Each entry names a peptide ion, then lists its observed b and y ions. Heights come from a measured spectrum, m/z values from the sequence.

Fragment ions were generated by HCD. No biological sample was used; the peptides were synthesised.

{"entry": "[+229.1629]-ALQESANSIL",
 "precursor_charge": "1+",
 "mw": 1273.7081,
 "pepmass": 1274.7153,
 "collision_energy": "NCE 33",
 "mz": [301.207, 414.291, 542.350, 671.393, 758.425, 829.462, 943.505, 1030.537, 1143.621],
 "y": [62, 69, 77, 100, 77, 53, 69, 75, 30],
 "ann": ["b(1)", "b(2)", "b(3)", "b(4)", "b(5)", "b(6)", "b(7)", "b(8)", "b(9)"]}

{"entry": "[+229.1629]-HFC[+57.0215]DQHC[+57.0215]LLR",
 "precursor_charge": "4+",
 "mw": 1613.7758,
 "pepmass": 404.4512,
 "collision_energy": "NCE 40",
 "mz": [175.119, 184.118, 257.652, 288.203, 337.668, 349.692, 352.162, 367.229, 395.181, 401.287, 459.210, 514.298, 551.250, 561.318, 674.328, 698.377, 789.355, 826.435, 917.414, 941.462],
 "y": [58, 18, 3, 29, 9, 15, 1, 100, 24, 33, 3, 21, 1, 51, 3, 10, 13, 3, 4, 1],
 "ann": ["y(1)", "b(1) 2+", "b(2) 2+", "y(2)", "b(3) 2+", "y(5) 2+", "b(6) 3+", "b(1)", "b(4) 2+", "y(3)", "b(5) 2+", "b(2)", "y(8) 2+", "y(4)", "b(3)", "y(5)", "b(4)", "y(6)", "b(5)", "y(7)"]}

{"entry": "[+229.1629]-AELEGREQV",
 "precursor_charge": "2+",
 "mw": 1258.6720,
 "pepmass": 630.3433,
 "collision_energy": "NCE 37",
 "mz": [118.086, 246.145, 301.207, 430.250, 443.253, 507.775, 531.289, 543.334, 571.804, 588.310, 672.377, 717.353, 729.398, 830.437, 959.479, 1014.542],
 "y": [15, 20, 44, 59, 69, 77, 100, 68, 86, 73, 82, 25, 30, 37, 32, 25],
 "ann": ["y(1)", "y(2)", "b(1)", "b(2)", "b(6) 2+", "b(7) 2+", "y(4)", "b(3)", "b(8) 2+", "y(5)", "b(4)", "y(6)", "b(5)", "y(7)", "y(8)", "b(7)"]}

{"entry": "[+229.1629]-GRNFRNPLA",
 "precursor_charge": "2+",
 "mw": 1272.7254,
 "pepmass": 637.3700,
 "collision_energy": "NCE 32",
 "mz": [287.192, 300.192, 414.235, 430.756, 443.293, 487.778, 494.278, 536.304, 557.336, 570.336, 592.846, 704.404, 717.404, 831.447, 860.505],
 "y": [4, 10, 9, 44, 11, 100, 3, 7, 6, 26, 46, 4, 12, 10, 6],
 "ann": ["b(1)", "y(3)", "y(4)", "b(5) 2+", "b(2)", "b(6) 2+", "y(8) 2+", "b(7) 2+", "b(3)", "y(5)", "b(8) 2+", "b(4)", "y(6)", "y(7)", "b(5)"]}

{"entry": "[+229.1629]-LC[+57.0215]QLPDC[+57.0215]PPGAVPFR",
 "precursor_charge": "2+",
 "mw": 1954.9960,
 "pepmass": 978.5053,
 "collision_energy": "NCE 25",
 "mz": [175.119, 343.254, 419.240, 503.285, 518.309, 631.344, 743.420, 744.428, 840.473, 841.480, 956.507, 1000.503, 1116.538, 1212.583, 1213.591, 1325.667, 1438.702, 1453.726, 1537.770, 1613.756],
 "y": [6, 23, 21, 15, 4, 20, 8, 62, 22, 5, 100, 91, 24, 67, 25, 12, 5, 5, 19, 13],
 "ann": ["y(1)", "b(1)", "y(3)", "b(2)", "y(4)", "b(3)", "y(7)", "b(4)", "y(8)", "b(5)", "b(6)", "y(9)", "b(7)", "y(11)", "b(8)", "y(12)", "b(11)", "y(13)", "b(12)", "y(14)"]}

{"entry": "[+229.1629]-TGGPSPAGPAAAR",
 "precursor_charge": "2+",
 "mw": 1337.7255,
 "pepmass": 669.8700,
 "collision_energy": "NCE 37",
 "mz": [175.119, 246.156, 317.193, 331.218, 355.701, 388.230, 399.217, 445.261, 485.283, 542.314, 613.342, 629.346, 710.394, 726.398, 797.435, 854.457, 894.479, 951.510, 1008.522, 1022.547, 1093.584],
 "y": [80, 8, 9, 56, 3, 31, 10, 54, 15, 24, 5, 75, 55, 3, 59, 79, 57, 41, 100, 23, 30],
 "ann": ["y(1)", "y(2)", "y(3)", "b(1)", "y(8) 2+", "y(4)", "y(9) 2+", "b(3)", "y(5)", "b(4)", "y(7)", "b(5)", "y(8)", "b(6)", "b(7)", "b(8)", "y(10)", "b(9)", "y(12)", "b(10)", "b(11)"]}

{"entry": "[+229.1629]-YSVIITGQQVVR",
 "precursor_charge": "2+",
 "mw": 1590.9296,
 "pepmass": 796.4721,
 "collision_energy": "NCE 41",
 "mz": [175.119, 274.187, 373.256, 393.234, 480.266, 501.314, 579.334, 629.373, 686.394, 692.418, 787.442, 805.502, 900.526, 906.550, 963.571, 1013.610, 1091.630, 1112.679, 1199.711, 1219.688, 1318.757, 1417.825],
 "y": [50, 9, 7, 42, 71, 8, 78, 5, 18, 100, 34, 61, 32, 21, 9, 39, 16, 23, 55, 7, 5, 9],
 "ann": ["y(1)", "y(2)", "y(3)", "b(1)", "b(2)", "y(4)", "b(3)", "y(5)", "y(6)", "b(4)", "y(7)", "b(5)", "y(8)", "b(6)", "b(7)", "y(9)", "b(8)", "y(10)", "y(11)", "b(9)", "b(10)", "b(11)"]}

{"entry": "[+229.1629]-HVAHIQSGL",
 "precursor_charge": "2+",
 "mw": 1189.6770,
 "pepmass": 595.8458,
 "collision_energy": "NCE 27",
 "mz": [132.102, 189.123, 276.155, 337.700, 367.229, 394.242, 404.214, 458.272, 466.298, 501.788, 517.298, 530.298, 537.335, 654.357, 674.394, 725.394, 787.478, 824.462],
 "y": [2, 3, 3, 20, 3, 20, 18, 100, 6, 41, 5, 27, 11, 6, 26, 4, 25, 2],
 "ann": ["y(1)", "y(2)", "y(3)", "b(4) 2+", "b(1)", "b(5) 2+", "y(4)", "b(6) 2+", "b(2)", "b(7) 2+", "y(5)", "b(8) 2+", "b(3)", "y(6)", "b(4)", "y(7)", "b(5)", "y(8)"]}

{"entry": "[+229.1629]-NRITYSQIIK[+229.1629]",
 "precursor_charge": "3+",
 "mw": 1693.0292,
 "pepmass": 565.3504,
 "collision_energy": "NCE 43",
 "mz": [250.661, 344.213, 357.727, 376.276, 439.258, 482.774, 489.360, 500.314, 546.804, 602.444, 603.346, 730.502, 817.534, 877.509, 964.541, 980.598, 1081.646, 1092.600, 1205.684],
 "y": [18, 8, 7, 100, 6, 17, 82, 5, 55, 26, 12, 5, 8, 3, 8, 2, 3, 15, 4],
 "ann": ["b(2) 2+", "b(1)", "b(4) 2+", "y(1)", "b(5) 2+", "b(6) 2+", "y(2)", "b(2)", "b(7) 2+", "y(3)", "b(8) 2+", "y(4)", "y(5)", "b(5)", "b(6)", "y(6)", "y(7)", "b(7)", "b(8)"]}

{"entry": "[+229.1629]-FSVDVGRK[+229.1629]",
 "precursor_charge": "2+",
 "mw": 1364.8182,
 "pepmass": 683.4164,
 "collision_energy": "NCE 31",
 "mz": [344.737, 376.276, 377.239, 402.250, 451.785, 464.271, 495.782, 563.339, 589.398, 678.366, 688.467, 777.434, 803.494, 902.562, 989.594, 990.557],
 "y": [39, 41, 18, 3, 2, 8, 7, 9, 5, 100, 97, 5, 9, 4, 22, 31],
 "ann": ["y(4) 2+", "y(1)", "b(1)", "y(5) 2+", "y(6) 2+", "b(2)", "b(7) 2+", "b(3)", "y(3)", "b(4)", "y(4)", "b(5)", "y(5)", "y(6)", "y(7)", "b(7)"]}

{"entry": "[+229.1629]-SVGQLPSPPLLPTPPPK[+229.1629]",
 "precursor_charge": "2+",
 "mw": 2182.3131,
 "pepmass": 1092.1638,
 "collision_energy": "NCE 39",
 "mz": [317.202, 376.276, 416.271, 473.328, 570.381, 601.351, 643.408, 667.434, 714.435, 768.482, 811.488, 865.534, 898.520, 978.619, 995.572, 1188.755, 1205.709, 1285.808, 1318.793, 1469.893, 1516.894],
 "y": [9, 15, 8, 24, 40, 61, 6, 100, 51, 3, 4, 14, 25, 2, 1, 1, 6, 5, 6, 2, 2],
 "ann": ["b(1)", "y(1)", "b(2)", "y(2)", "y(3)", "b(4)", "y(10) 2+", "y(4)", "b(5)", "y(5)", "b(6)", "y(6)", "b(7)", "y(7)", "b(8)", "y(9)", "b(10)", "y(10)", "b(11)", "y(12)", "b(13)"]}

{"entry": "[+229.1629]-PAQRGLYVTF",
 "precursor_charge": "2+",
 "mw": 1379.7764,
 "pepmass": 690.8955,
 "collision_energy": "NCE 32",
 "mz": [166.086, 267.134, 366.202, 398.260, 426.766, 508.298, 526.319, 557.832, 608.356, 852.525, 855.472, 983.531, 1015.589, 1054.568, 1114.657],
 "y": [17, 46, 4, 7, 13, 68, 6, 76, 100, 6, 7, 6, 28, 10, 32],
 "ann": ["y(1)", "y(2)", "y(3)", "b(2)", "b(6) 2+", "b(7) 2+", "b(3)", "b(8) 2+", "b(9) 2+", "b(6)", "y(7)", "y(8)", "b(7)", "y(9)", "b(8)"]}

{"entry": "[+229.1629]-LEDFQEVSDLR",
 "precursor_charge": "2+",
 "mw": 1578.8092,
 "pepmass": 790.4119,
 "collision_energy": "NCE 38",
 "mz": [175.119, 288.203, 343.254, 403.230, 472.297, 490.262, 587.324, 589.330, 718.373, 734.392, 846.432, 862.451, 991.493, 993.500, 1090.562, 1108.527, 1237.570, 1292.621, 1405.705],
 "y": [23, 100, 11, 2, 8, 1, 30, 6, 2, 7, 1, 8, 9, 10, 2, 2, 2, 5, 1],
 "ann": ["y(1)", "y(2)", "b(1)", "y(3)", "b(2)", "y(4)", "b(3)", "y(5)", "y(6)", "b(4)", "y(7)", "b(5)", "b(6)", "y(8)", "b(7)", "y(9)", "y(10)", "b(9)", "b(10)"]}

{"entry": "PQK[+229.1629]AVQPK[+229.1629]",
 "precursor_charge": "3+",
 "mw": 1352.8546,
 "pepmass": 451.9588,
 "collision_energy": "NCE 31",
 "mz": [226.119, 237.168, 292.192, 327.710, 376.276, 377.245, 441.274, 473.328, 564.879, 583.377, 601.387, 628.908, 654.414, 700.456, 753.482, 771.493, 881.541],
 "y": [15, 10, 63, 72, 24, 22, 12, 100, 21, 18, 24, 8, 6, 6, 5, 4, 3],
 "ann": ["b(2)", "y(2) 2+", "b(3) 2+", "b(4) 2+", "y(1)", "b(5) 2+", "b(6) 2+", "y(2)", "y(6) 2+", "b(3)", "y(3)", "y(7) 2+", "b(4)", "y(4)", "b(5)", "y(5)", "b(6)"]}